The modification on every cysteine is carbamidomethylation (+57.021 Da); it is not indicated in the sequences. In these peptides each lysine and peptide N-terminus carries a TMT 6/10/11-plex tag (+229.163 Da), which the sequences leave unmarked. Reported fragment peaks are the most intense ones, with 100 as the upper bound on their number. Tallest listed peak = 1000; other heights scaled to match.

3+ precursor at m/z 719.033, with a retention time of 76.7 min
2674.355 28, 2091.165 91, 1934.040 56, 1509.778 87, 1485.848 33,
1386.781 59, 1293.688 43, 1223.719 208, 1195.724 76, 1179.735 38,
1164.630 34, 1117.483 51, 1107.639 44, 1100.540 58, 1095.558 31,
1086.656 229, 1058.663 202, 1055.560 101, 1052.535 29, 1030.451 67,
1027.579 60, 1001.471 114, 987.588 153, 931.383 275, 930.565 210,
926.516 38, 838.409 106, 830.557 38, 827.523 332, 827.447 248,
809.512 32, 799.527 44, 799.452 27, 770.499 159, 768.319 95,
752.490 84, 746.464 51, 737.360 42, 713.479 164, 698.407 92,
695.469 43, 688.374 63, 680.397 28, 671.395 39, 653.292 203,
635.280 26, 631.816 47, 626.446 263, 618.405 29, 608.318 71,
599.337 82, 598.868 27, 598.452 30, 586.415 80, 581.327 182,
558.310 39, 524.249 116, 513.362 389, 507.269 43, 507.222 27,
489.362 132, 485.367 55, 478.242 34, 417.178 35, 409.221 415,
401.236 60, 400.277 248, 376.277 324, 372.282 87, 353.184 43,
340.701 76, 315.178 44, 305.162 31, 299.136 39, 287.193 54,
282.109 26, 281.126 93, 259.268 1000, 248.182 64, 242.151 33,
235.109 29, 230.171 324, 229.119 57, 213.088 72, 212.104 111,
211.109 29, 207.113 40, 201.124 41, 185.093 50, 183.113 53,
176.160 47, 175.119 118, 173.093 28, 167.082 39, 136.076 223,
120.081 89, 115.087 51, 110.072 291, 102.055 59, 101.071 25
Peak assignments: 175.12 -> y1 +R, 507.27 -> y5, 608.32 -> y6 +T, 737.36 -> y7 +E, 838.41 -> y8 +T, 1001.47 -> y9 +Y, 1100.54 -> y10 +V, 287.19 -> b1 +G, 401.24 -> b2 +N, 599.34 -> b4 +PT, 698.41 -> b5 +V, 827.45 -> b6 +E, 926.52 -> b7 +V, 1055.56 -> b8 +E, 581.33 -> b4-H2O, 680.40 -> b5-H2O, 799.45 -> a6, 102.06 -> imm E, 120.08 -> imm F, 136.08 -> imm Y, 230.17 -> whole tag
Suggested sequence: GNPTVEVEVYTETGAFGR
Confidence: 99%
Modified residues: only the fixed ones
Molecular formula: C92[13C]4H148N23[15N]O32
Share of listed intensity explained: 21%
Bonds covered: 13 of 17
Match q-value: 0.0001
Source protein: Enolase (eno, P37869)
Protein positions: 17-34
Species: Bacillus subtilis
Neutral mass: 2154.077 Da
Order not shown by the fragments: P3-T4, G14-G17

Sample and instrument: The biological material was derived from Bacillus subtilis PY79. Protease: trypsin. Acquisition was done on Orbitrap Fusion.